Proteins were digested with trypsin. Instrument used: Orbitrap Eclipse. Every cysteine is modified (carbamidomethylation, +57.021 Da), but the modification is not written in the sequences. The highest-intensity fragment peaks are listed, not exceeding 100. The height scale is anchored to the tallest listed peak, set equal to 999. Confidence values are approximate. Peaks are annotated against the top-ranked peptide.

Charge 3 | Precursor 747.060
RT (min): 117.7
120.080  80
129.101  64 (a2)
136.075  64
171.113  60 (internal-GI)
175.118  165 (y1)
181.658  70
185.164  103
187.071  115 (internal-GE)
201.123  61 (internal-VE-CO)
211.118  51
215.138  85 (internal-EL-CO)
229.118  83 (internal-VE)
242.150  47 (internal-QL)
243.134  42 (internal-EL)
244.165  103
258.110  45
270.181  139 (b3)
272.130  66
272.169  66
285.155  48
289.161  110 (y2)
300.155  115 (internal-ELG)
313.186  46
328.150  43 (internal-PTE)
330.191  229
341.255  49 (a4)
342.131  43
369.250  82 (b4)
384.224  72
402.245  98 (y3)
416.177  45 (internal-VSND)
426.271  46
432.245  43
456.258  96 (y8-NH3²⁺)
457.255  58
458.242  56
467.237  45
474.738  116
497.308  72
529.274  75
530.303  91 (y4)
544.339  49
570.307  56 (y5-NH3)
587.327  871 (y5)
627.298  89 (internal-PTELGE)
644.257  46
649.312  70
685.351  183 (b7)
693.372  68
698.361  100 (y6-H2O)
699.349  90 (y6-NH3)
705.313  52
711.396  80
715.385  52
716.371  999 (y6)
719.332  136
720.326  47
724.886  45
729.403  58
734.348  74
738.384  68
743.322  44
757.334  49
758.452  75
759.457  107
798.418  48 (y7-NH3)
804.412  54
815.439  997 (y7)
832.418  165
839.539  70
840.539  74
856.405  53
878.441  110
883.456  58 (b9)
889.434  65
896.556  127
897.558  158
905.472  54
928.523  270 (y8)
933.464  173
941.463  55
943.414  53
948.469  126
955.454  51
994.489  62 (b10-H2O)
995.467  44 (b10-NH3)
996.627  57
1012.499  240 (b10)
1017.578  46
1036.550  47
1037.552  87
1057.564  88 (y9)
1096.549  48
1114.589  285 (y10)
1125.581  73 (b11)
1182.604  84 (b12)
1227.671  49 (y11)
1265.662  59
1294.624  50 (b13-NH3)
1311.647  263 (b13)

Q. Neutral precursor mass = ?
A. 2238.158 Da = 3 × (m/z − 1.00728).

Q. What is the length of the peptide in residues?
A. Residue count: 21.

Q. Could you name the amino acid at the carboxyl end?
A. That is arginine (R).

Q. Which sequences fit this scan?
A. VGIVSNDPTELGEIVEGQLNR 99%

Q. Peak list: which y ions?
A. y1, y2, y3, y4, y5, y6, y7, y8, y9, y10 and y11.

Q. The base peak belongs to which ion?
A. Peak at m/z 716.371, assigned y6: the last 6 residues (EGQLNR), charge 1+.

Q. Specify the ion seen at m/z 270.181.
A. The peak at m/z 270.181 comes from b3, that is, the first 3 residues (VGI), charge 1+.

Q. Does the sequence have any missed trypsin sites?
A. None.